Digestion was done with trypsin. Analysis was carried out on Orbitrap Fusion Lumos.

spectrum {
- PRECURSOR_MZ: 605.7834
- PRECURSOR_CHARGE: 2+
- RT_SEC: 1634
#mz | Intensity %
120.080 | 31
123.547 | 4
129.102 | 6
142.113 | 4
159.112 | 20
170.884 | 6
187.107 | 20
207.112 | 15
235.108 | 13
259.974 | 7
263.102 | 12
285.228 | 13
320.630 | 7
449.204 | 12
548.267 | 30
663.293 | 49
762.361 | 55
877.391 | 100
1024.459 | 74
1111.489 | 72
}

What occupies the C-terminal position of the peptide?
Lysine [K].

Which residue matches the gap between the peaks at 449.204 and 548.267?
The gap is 99.063, which matches valine (V), residue mass 99.068.

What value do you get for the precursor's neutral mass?
1209.552 Da, which is the difference m/z − 1.00728 multiplied by 2.

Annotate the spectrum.
762.361 (y7), 877.391 (y8 +D), 1024.459 (y9 +F), 1111.489 (y10 +S), 187.107 (b2 +VS), 449.204 (b4 +FD), 548.267 (b5 +V), 663.293 (b6 +D), 129.102 (y1-H2O), 159.112 (a2), 207.112 (int. SF-CO), 235.108 (int. SF), 263.102 (int. FD), 120.080 (immonium F)

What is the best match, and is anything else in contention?
VSFDVDNTEGK, 99%

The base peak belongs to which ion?
The ion y8 gives the peak at m/z 877.391; it corresponds to the last 8 residues (DVDNTEGK), charge 1+.